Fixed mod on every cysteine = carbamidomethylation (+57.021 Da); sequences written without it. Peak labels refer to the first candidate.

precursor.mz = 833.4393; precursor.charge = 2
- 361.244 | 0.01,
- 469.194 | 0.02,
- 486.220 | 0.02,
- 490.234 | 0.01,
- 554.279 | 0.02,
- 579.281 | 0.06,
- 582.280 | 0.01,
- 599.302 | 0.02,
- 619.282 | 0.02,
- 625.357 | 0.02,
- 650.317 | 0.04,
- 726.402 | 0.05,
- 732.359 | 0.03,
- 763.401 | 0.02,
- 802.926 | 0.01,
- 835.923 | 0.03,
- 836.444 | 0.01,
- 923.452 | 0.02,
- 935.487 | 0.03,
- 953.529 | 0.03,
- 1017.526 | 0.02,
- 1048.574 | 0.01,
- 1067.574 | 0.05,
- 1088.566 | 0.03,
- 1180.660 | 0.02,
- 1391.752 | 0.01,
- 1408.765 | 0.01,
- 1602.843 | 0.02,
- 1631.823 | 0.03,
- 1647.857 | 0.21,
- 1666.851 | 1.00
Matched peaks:
* 361.244 = y2
* 469.194 = b4-NH3
* 486.220 = b4
* 582.280 = b5-NH3
* 599.302 = b5
* 625.357 = y4
* 726.402 = y5
* 923.452 = b8-NH3
* 953.529 = y7
* 1067.574 = y8
* 1180.660 = y9
* 1391.752 = y11-NH3
* 1408.765 = y11
What it could be:
1. QELDINNITTYK(+86.04)K: 0.90
Formula: C73H120N18O26 | Explained intensity: 15% | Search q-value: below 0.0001 | Protein: Calbindin (Calb1, P12658) | Species: Mus musculus | Observed mass: 1664.864 Da | Order taken from the database: Q1-E2, L3-D4, N7-I8, T10-Y11, K12-K13

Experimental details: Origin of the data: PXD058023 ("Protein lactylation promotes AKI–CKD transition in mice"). Sampled organism(s): Mus musculus. The sample: material: kidney. Cleaved with trypsin. For these measurements the instrument was timsTOF Pro. Fragments with a clear isotope pattern were recalculated as singly charged ions.